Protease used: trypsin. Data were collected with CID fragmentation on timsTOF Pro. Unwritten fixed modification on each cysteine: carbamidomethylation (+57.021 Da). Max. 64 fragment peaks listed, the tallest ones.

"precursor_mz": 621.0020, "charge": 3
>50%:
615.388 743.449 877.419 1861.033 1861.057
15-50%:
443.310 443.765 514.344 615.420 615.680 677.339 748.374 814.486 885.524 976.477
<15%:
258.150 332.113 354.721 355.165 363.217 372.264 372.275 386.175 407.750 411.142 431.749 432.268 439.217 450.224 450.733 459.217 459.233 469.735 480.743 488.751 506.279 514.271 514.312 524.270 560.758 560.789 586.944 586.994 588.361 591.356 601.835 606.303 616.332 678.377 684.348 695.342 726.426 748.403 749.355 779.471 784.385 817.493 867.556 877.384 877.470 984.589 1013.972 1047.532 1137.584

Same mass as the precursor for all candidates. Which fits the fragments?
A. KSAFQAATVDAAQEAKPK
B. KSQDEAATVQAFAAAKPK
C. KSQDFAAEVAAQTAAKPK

Final answer: C, KSQDFAAEVAAQTAAKPK.

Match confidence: 99%
Peak labels: 363.22 [y7-H2O^2+], 372.26 [y3], 407.75 [y8^2+], 439.22 [b8^2+], 443.31 [y4], 459.22 [b4], 488.75 [b9^2+], 514.34 [y5], 524.27 [b10^2+], 606.30 [b5], 615.39 [y6], 677.34 [b6], 726.43 [y7-NH3], 743.45 [y7], 748.37 [b7], 814.49 [y8], 877.42 [b8], 885.52 [y9], 976.48 [b9], 984.59 [y10], 1047.53 [b10]